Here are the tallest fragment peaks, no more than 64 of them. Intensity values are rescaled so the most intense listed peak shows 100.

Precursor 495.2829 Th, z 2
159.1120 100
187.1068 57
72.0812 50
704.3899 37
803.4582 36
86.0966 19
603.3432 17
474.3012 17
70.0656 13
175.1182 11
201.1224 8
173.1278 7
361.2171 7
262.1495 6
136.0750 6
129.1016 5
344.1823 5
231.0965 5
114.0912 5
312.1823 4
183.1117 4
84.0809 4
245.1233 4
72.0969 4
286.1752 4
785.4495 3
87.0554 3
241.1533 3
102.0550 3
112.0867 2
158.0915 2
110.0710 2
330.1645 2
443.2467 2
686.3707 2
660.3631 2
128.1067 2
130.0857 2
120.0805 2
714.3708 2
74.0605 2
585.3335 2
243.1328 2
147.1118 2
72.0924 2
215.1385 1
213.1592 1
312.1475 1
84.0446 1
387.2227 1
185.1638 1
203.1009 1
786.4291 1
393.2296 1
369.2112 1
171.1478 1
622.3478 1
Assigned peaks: {"imm(V)": 72.08, "imm(T)": 74.06, "imm(E-H2O)": 84.04, "imm(L/I)": 86.10, "imm(E)": 102.06, "imm(R-NH3)": 112.09, "y1-NH3": 158.09, "a2": 159.11, "internal-VT-CO": 173.13, "y1": 175.12, "internal-VT-H2O": 183.11, "internal-LV-CO": 185.16, "b2": 187.11, "internal-VT": 201.12, "internal-TE-CO": 203.10, "internal-LV": 213.16, "internal-EL-CO": 215.14, "internal-TE": 231.10, "internal-EL": 243.13, "y2-NH3": 245.12, "y2": 262.15, "b3": 286.18, "internal-VTE": 330.16, "y6-NH3^2+": 344.18, "y3": 361.22, "b4-H2O": 369.21, "b4": 387.22, "y7-H2O^2+": 393.23, "internal-VTEL": 443.25, "y4": 474.30, "y5-H2O": 585.33, "y5": 603.34, "y6": 704.39, "y7-H2O": 785.45, "y7-NH3": 786.43, "y7": 803.46}
Shortlist: {"SVVTELVSR": "99%"}
Modifications: none | Precursor mass error: -4.1 ppm | Share of listed intensity explained: 86% | Backbone bonds with an ion: 7 of 8 | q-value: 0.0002 | Protein: Malate dehydrogenase (mdh, A0A0K2GHM5) | Taxon: Nitrospira moscoviensis | Measured neutral mass: 988.551 Da | Order taken from the database: S1-V2

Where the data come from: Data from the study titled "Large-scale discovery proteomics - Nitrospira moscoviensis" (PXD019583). Organism: Nitrospira moscoviensis. Recorded for this sample: run type: fraction series; strain: M-1; genome: NZ_CP011801.1; material: cells; medium: NOB mineral salts medium with nitrite; setting: membrane bioreactor, steady state; extract: soluble protein fraction, high pH reversed-phase fractionated; fraction: high pH fraction 3. Digested with trypsin. The spectra were recorded on Q Exactive.